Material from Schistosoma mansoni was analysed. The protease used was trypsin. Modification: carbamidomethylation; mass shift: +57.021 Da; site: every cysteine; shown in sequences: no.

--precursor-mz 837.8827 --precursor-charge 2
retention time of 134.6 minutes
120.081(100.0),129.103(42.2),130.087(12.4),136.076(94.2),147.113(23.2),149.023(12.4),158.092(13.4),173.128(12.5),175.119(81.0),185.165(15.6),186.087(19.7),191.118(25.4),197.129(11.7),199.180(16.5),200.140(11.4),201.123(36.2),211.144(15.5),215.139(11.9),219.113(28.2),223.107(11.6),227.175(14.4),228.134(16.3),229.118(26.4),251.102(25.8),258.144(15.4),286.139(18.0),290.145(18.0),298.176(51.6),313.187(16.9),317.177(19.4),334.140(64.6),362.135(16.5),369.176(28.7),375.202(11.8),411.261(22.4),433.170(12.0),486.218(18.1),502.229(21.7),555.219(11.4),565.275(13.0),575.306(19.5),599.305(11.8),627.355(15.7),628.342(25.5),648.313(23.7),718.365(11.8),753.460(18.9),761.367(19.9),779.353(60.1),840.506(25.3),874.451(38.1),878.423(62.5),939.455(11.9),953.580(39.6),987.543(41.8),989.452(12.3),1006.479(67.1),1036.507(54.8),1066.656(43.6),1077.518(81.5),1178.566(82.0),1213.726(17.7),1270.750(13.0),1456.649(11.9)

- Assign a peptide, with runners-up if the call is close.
  FADYTAQVMCLAER
Certainty: 99%

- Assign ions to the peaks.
  y(1) 175.119, y(3) 375.202, y(5) 648.313, y(6) 779.353, y(7) 878.423, y(8) 1006.479, y(9) 1077.518, y(10) 1178.566, y(12) 1456.649, b(2) 219.113, b(3) 334.140, y(1)-NH3 158.092, y(8)-NH3 989.452, a(2) 191.118, int(QV-CO) 200.140, int(QV) 228.134, immonium F 120.081, immonium Y 136.076
Apparently also in the isolation window: YNQGFILSPVVVSPR [z=2] - y(7) 753.460, y(9) 953.580, y(10) 1066.656, y(11) 1213.726, y(12) 1270.750